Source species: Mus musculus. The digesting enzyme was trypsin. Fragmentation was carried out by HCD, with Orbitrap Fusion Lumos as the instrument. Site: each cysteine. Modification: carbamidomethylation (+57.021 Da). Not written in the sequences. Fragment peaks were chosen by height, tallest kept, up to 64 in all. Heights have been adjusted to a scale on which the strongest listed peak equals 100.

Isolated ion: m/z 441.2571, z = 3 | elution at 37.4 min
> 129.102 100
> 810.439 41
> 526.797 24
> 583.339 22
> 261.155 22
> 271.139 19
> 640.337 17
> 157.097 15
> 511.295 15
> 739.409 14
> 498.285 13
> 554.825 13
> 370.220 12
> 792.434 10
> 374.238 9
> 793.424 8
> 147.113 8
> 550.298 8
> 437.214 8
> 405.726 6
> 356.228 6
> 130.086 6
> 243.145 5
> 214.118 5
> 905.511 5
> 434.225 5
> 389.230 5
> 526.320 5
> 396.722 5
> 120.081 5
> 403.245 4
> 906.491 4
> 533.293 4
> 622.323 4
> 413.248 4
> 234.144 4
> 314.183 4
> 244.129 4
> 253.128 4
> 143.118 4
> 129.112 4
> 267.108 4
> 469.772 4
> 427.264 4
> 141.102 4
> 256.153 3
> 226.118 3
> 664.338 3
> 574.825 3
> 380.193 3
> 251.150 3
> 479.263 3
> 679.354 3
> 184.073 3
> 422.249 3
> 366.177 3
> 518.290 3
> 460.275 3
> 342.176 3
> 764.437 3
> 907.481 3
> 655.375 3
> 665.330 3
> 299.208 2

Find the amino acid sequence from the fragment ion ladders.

Taking the precursor at m/z 441.2571 with its charge of 3+, we get a neutral mass of 1320.749 Da.

y series from the C-terminal end, starting value H2O + H+ (19.018):
y1 147.113: +128.095 = K
y2 261.155: +114.042 = N
y3 374.238: +113.083 = L/I
y4 511.295: +137.057 = H
y5 640.337: +129.042 = E
y6 739.409: +99.072 = V
y7 810.439: +71.030 = A
Gap from the last y ion to MH+: 511.32 = a gap of unknown composition

These singly charged ions give only part of the sequence: {511.32}AVEHLNK. L is written for L/I.

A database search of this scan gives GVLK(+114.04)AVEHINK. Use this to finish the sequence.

511.32 = GVLK(+114.04) (calculated 511.312)
Whole peptide: calculated 1320.751 Da, measured 1320.749.

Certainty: very high, 99%
Matched peaks: 129.102: a2 | 810.439: y7 | 526.797: y8^2 | 583.339: y9^2 | 261.155: y2 | 640.337: y5 | 157.097: b2 | 511.295: y4 | 739.409: y6 | 792.434: y7-H2O | 374.238: y3 | 793.424: y7-NH3 | 147.113: y1 | 437.214: int(AVEH) | 405.726: y7^2 | 356.228: y3-H2O | 130.086: y1-NH3 | 243.145: y2-H2O | 389.230: y9^3 | 396.722: y7-H2O^2 | 413.248: int(K(+114.04)AV) | 314.183: int(K(+114.04)A) | 244.129: y2-NH3 | 267.108: int(EH) | 427.264: int(LK(+114.04)A) | 256.153: y4^2 | 574.825: y9-NH3^2 | 380.193: int(EHI) | 251.150: int(HI) | 479.263: int(VEHI) | 422.249: y10^3 | 366.177: int(VEH)